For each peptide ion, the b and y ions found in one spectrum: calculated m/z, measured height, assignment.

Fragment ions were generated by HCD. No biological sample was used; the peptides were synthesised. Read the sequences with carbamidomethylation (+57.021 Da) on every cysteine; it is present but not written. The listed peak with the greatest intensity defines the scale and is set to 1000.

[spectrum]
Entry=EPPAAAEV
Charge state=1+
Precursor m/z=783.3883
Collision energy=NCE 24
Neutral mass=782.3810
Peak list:
227.103=69 = b2
247.129=34 = y2
318.166=34 = y3
389.203=172 = y4
395.193=103 = b4
466.230=414 = b5
537.267=793 = b6
557.293=1000 = y6
654.346=207 = y7
666.309=896 = b7

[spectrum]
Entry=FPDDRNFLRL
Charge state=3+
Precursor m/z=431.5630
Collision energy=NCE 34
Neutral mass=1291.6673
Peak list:
132.102=40 = y1
245.128=10 = b2
288.203=50 = y2
373.167=20 = b6++
401.287=50 = y3
409.753=250 = y6++
467.267=890 = y7++
524.780=830 = y8++
548.355=50 = y4
573.307=1000 = y9++
662.398=80 = y5
745.326=40 = b6

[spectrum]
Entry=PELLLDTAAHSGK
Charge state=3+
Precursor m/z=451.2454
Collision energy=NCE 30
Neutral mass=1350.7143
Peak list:
147.113=80 = y1
204.134=80 = y2
214.616=170 = y4++
227.103=1000 = b2
250.135=150 = y5++
285.653=160 = y6++
291.166=490 = y3
336.177=300 = y7++
340.187=990 = b3
393.691=90 = y8++
428.225=560 = y4
450.233=190 = y9++
453.271=770 = b4
499.262=860 = y5
506.775=150 = y10++
563.317=120 = y11++
566.355=230 = b5
570.299=720 = y6
603.312=20 = b12++
627.838=50 = y12++
671.347=540 = y7
681.382=410 = b6
782.429=70 = b7
786.374=750 = y8
853.467=20 = b8
899.458=520 = y9
1012.542=150 = y10

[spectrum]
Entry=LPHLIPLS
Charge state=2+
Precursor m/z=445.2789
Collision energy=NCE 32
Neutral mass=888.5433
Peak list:
106.050=470 = y1
110.071=90 = H immonium
211.144=250 = b2
219.134=80 = y2
287.689=50 = b5++
316.187=180 = y3
336.216=320 = b6++
348.203=380 = b3
461.287=830 = b4
574.371=1000 = b5
671.424=190 = b6
784.508=70 = b7

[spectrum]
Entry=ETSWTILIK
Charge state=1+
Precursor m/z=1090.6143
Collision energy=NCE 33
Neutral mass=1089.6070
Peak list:
147.113=500 = y1
231.098=136 = b2
260.197=545 = y2
318.130=409 = b3
373.281=1000 = y3
486.365=750 = y4
504.209=205 = b4
587.413=455 = y5
605.257=909 = b5
718.341=545 = b6
773.492=136 = y6
831.425=273 = b7
860.524=136 = y7
944.509=68 = b8

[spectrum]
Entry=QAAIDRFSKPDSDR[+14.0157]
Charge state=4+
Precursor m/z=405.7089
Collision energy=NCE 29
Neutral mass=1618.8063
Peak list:
189.135=240 = y1
302.140=1000 = y5++
304.162=40 = y2
366.188=70 = y6++
374.528=210 = y9+++
391.194=570 = y3
401.714=490 = b7++
412.870=480 = y10+++
445.230=30 = b8++
450.565=470 = y11+++
474.244=490 = y12+++
477.900=20 = b13+++
483.238=50 = y8++
497.923=80 = y13+++
506.221=630 = y4
561.289=20 = y9++
603.273=900 = y5
618.802=160 = y10++
675.344=110 = y11++
710.863=40 = y12++
731.368=10 = y6

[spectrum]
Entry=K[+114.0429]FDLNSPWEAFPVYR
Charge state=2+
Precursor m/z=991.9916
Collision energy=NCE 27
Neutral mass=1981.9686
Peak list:
175.119=110 = y1
338.182=110 = y2
390.214=170 = b2
437.251=40 = y3
505.241=180 = b3
534.303=910 = y4
582.795=20 = y9++
618.325=230 = b4
681.372=310 = y5
732.367=230 = b5
752.409=290 = y6
819.400=370 = b6
881.452=150 = y7
916.452=20 = b7
1067.531=80 = y8
1102.532=50 = b8
1164.584=1000 = y9
1231.574=90 = b9
1251.616=540 = y10
1302.611=100 = b10
1365.659=390 = y11
1449.680=250 = b11
1478.743=150 = y12
1593.770=280 = y13
1645.801=20 = b13
1740.838=40 = y14
1808.864=20 = b14

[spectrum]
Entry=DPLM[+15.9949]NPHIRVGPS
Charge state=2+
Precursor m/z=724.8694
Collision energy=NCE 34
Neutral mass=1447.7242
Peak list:
106.050=80 = y1
203.103=280 = y2
213.087=240 = b2
260.124=90 = y3
326.171=340 = b3
359.193=40 = y4
383.222=110 = y7++
431.748=210 = y8++
473.206=220 = b4
488.770=90 = y9++
515.294=500 = y5
545.777=110 = b9++
562.287=170 = y10++
587.249=110 = b5
595.311=30 = b10++
618.830=110 = y11++
623.822=70 = b11++
628.378=250 = y6
667.356=490 = y12++
765.437=180 = y7
821.361=30 = b7
862.489=1000 = y8
934.445=50 = b8
976.532=420 = y9
1090.546=30 = b9
1123.568=110 = y10
1236.652=50 = y11
1246.636=30 = b11